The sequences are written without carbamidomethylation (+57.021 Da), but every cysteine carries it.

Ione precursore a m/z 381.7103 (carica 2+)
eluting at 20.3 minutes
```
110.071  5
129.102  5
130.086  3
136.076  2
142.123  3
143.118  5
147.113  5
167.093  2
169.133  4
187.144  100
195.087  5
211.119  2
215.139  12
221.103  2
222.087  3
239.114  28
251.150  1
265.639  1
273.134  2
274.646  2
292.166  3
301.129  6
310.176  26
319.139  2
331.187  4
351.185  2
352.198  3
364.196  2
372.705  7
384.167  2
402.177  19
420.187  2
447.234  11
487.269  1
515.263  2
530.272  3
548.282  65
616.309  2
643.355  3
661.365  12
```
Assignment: TLTHYK [very high]
PTMs: none
Chemical formula: C35H55N9O10
Precursor mass error: -1.5 ppm
Matched intensity: 92%
Source protein: Asparagine synthetase [glutamine-hydrolyzing] (ASNS, P08243)
Protein positions: 551-556
Taxon: Homo sapiens
Order not fixed by the main ion series: none
Ion assignments:
ion	m/z
H immonium	110.071
y1-H2O	129.102
y1-NH3	130.086
Y immonium	136.076
y1	147.113
a2	187.144
int(TH-CO)	211.119
b2	215.139
int(TH-H2O)	221.103
int(TH)	239.114
y4-H2O++	265.639
int(HY-CO)	273.134
y4++	274.646
y2-H2O	292.166
int(HY)	301.129
y2	310.176
y5++	331.187
int(LTH)	352.198
parent-H2O++	372.705
int(THY-H2O)	384.167
int(THY)	402.177
y3	447.234
int(LTHY)	515.263
y4-H2O	530.272
y4	548.282
b5	616.309
y5-H2O	643.355
y5	661.365

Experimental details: organism=Homo sapiens. Digested with trypsin. The technique used to fragment the peptides was HCD.